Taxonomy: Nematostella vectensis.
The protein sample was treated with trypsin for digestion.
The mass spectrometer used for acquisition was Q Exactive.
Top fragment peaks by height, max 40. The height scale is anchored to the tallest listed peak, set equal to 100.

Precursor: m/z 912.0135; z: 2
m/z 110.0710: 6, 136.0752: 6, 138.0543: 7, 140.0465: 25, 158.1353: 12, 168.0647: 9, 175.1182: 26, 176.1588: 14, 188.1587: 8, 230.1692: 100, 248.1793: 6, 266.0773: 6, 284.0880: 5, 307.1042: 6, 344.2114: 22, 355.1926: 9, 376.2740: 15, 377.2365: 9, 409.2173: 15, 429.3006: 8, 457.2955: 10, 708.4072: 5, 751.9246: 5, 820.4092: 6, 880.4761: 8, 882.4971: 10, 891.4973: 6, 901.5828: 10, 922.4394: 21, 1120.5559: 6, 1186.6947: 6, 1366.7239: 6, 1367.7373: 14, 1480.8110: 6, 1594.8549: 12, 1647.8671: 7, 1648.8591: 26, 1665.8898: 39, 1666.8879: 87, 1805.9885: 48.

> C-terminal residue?
Arginine (R).

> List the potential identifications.
(tmt)-NISK(tmt)PGMVESFR (99%)

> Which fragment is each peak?
y1 (175.1182), whole tag (230.1692), b1 (344.2114), y3 (409.2173), a2 (429.3006), b2 (457.2955), b4 (901.5828), y8 (922.4394), b7 (1186.6947), y10 (1366.7239)

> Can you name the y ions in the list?
y1, y3, y8 and y10.

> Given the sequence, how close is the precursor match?
m/z calculated: 912.0161. Resulting error: -2.9 ppm.

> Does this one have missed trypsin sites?
None.